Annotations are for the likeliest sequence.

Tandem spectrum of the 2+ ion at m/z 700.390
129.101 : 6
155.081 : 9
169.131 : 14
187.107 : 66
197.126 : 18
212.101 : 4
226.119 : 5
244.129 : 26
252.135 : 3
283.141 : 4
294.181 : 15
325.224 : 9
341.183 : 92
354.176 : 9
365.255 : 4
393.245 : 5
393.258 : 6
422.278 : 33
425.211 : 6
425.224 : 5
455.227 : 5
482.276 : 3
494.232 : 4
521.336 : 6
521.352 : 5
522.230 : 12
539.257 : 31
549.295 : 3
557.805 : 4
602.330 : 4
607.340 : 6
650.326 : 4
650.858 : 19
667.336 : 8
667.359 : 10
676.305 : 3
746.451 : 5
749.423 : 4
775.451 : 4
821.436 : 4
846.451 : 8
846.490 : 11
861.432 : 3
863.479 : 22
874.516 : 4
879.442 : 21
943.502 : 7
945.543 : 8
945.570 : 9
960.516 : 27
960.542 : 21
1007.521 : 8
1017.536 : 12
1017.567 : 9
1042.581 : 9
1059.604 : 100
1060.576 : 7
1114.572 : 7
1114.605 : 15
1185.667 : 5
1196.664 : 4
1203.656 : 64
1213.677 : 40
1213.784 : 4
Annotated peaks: 155.081 = int(PG), 169.131 = a2+, 187.107 = y2+, 197.126 = b2+, 226.119 = y3-H2O+, 244.129 = y3+, 252.135 = int(PGP), 283.141 = int(ANP), 294.181 = b3+, 325.224 = int(PVK), 341.183 = y4+, 354.176 = int(AANP), 365.255 = a4+, 393.245 = b4+, 422.278 = int(PPVK), 455.227 = y5+, 521.352 = b5+, 602.330 = y14++, 607.340 = b14++, 650.858 = y15++, 746.451 = b8+, 874.516 = b10+, 879.442 = y11+, 945.543 = b11+, 1007.521 = y12+, 1042.581 = b12-NH3+, 1059.604 = b12+, 1196.664 = b14-NH3+, 1203.656 = y14+, 1213.677 = b14+
Candidates, best first:
#1 VPPVKPGAGAANPGPA (secure)
PTMs: none; Formula: C63H102N18O18; Calculated mass: 1398.7619 Da; Bonds covered: 11 of 15; Source protein: Disintegrin and metalloproteinase domain-containing protein 8 (ADAM8, P78325); Residues: 783-798

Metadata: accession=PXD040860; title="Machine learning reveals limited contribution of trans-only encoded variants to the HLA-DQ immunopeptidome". The biological source of the sample is Homo sapiens. Recorded for this sample: run type: fraction series; strain: IHW09090; material: HLA-homozygous B lymphoblastoid cells; medium: RPMI with 15% fetal bovine serum and sodium pyruvate; extract: HLA-DQ-bound peptides (SPVL3 antibody affinity eluate); fraction: RP-HPLC fraction 16. Protease treatment was omitted before the peptides were measured. Acquisition was done on TripleTOF 5600.